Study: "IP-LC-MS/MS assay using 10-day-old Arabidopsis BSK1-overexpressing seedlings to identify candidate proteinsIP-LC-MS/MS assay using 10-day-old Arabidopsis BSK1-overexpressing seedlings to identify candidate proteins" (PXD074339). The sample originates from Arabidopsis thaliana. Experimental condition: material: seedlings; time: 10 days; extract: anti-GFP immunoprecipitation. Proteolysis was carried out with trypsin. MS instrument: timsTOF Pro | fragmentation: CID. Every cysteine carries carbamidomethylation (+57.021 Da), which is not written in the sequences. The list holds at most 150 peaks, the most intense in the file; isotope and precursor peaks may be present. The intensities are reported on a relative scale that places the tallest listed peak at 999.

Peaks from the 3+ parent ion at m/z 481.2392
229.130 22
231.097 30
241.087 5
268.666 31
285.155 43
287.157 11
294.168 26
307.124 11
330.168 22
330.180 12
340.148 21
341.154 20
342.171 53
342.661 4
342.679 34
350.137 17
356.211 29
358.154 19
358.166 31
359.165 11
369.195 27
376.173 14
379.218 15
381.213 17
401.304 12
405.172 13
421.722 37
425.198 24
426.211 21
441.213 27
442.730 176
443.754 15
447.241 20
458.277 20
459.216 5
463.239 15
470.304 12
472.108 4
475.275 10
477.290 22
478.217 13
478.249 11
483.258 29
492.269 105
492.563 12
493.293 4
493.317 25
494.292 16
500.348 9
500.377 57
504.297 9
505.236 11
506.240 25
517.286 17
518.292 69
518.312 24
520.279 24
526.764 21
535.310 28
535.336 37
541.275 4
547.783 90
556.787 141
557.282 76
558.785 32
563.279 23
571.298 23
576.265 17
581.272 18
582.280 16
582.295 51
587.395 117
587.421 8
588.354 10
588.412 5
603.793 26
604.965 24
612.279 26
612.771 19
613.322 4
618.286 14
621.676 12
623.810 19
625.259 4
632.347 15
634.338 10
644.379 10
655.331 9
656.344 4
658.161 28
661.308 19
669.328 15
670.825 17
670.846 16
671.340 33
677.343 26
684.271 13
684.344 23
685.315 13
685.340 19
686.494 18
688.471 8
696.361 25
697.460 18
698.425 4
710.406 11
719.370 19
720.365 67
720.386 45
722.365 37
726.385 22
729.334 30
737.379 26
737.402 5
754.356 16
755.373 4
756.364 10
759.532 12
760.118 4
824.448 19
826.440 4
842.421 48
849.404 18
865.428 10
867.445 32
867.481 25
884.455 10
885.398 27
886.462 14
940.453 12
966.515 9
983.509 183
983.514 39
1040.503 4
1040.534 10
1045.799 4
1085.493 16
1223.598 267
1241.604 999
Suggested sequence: TVEEVFSDFRGR, probability 0.99
Modified residues: none | Molecular formula: C63H96N18O21 | Monoisotopic mass: 1440.6997 Da | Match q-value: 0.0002 | Precursor neutral mass: 1440.696 Da
Fragment matches: 330.168 is b3, 350.137 is FSD internal, 358.166 is VEE internal, 369.195 is y6 2+, 442.730 is y7 2+, 459.216 is b4, 483.258 is y8-H2O 2+, 492.269 is y8 2+, 505.236 is EEVF internal, 506.240 is SDFR internal, 518.292 is y4-NH3, 535.310 is y4, 547.783 is y9-H2O 2+, 556.787 is y9 2+, 670.825 is y11 2+, 719.370 is y6-H2O, 737.379 is y6, 884.455 is y7, 983.509 is y8, 1223.598 is y10-H2O, 1241.604 is y10